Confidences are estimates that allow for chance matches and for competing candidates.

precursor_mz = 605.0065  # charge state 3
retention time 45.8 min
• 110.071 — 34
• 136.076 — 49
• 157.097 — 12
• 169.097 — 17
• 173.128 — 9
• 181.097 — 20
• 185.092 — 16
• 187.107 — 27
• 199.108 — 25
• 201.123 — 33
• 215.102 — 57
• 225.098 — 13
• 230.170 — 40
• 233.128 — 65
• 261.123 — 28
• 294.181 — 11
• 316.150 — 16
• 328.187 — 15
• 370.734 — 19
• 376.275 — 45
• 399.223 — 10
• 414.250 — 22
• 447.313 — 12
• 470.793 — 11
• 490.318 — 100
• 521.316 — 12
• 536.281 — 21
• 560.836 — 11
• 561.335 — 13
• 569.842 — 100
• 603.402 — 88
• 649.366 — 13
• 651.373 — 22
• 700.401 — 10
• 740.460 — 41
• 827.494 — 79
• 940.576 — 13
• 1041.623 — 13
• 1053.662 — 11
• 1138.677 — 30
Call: VDLSPYPTISHINK(+229.16)
Estimated confidence: high
Next best: none
PTMs: a TMT 6/10/11-plex tag on K14; Chemical formula: C80[13C]4H134N19[15N]O24; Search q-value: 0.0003; Stretches of unproven order: V1-D2, S4-P5
What each peak is: 569.842 (y8++), 490.318 (y2+), 603.402 (y3+), 827.494 (y5+), 233.128 (internal PY-CO), 215.102 (b2+), 136.076 (imm. Y), 376.275 (y1+), 740.460 (y4+), 230.170 (tag ion), 110.071 (imm. H), 201.123 (internal LS), 1138.677 (y8+), 261.123 (internal PY), 187.107 (a2+), 199.108 (internal PT), 414.250 (y5++), 651.373 (y9++), 536.281 (internal PTISH), 181.097 (internal PT-H2O), 370.734 (y4++), 316.150 (internal DLS), 185.092 (internal SP), 328.187 (b3+), 1041.623 (y7+), 649.366 (internal PTISHI), 225.098 (internal SH), 561.335 (y8-H2O++ 13C), 940.576 (y6+), 521.316 (y7++), 157.097 (internal SP-CO), 470.793 (y6++), 560.836 (y8-H2O++), 399.223 (internal PTIS), 173.128 (internal LS-CO)

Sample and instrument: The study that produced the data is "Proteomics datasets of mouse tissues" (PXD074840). The origin of the sample is Mus musculus. Sample conditions: strain: C57BL/6N; sex: male and female mixed in TMT set. Digestion was done with trypsin. Mass spectrometer Orbitrap Exploris 240, fragmentation HCD.